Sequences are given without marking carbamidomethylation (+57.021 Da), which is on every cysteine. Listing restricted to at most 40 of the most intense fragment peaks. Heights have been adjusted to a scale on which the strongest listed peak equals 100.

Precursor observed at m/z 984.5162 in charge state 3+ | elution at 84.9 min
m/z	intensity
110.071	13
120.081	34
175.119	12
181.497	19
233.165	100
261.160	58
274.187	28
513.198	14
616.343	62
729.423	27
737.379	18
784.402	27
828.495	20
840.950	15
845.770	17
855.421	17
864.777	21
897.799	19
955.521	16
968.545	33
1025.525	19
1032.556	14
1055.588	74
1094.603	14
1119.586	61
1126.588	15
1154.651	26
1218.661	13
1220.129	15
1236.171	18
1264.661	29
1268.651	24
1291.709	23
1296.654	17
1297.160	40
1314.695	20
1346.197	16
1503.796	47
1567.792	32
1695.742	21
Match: FIVGPGENDLTKLPDHVSGM(ox)VLPSVSAR - very likely
Mods: oxidation on M20 | Intensity explained: 76% | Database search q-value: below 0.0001 | Protein match: Rhoptry neck protein RON8 (RON8, S8F1T4) | Neutral mass: 2950.527 Da | Order taken from the database: F1-I2, G4-E7, N8-L10, T11-K12, P14-H16, G19-M20, P23-A27
Annotated peaks: 175.119 -> y1 | 616.343 -> y6 | 729.423 -> y7 | 828.495 -> y8 | 1032.556 -> y10 | 1119.586 -> y11 | 1218.661 -> y12 | 1567.792 -> y15 | 784.402 -> y15 2+ | 840.950 -> y16 2+ | 955.521 -> y18 2+ | 1126.588 -> y21 2+ | 1296.654 -> y25 2+ | 864.777 -> y25 3+ | 1346.197 -> y26 2+ | 897.799 -> y26 3+ | 261.160 -> b2 | 1055.588 -> y11-CH4SO | 1154.651 -> y12-CH4SO | 1291.709 -> y13-CH4SO | 1503.796 -> y15-CH4SO | 1264.661 -> y25-CH4SO 2+ | 233.165 -> a2 | 513.198 -> int. PGEND | 110.071 -> immonium H | 120.081 -> immonium F | 1297.160 -> y25 2+ 13C

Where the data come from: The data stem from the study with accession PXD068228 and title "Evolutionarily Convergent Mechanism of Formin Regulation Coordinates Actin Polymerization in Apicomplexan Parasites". Species: Toxoplasma gondii ME49. Sample details: strain: ME49; extract: in-gel tryptic digest. Cleavage enzyme: trypsin. Measured on Orbitrap Eclipse.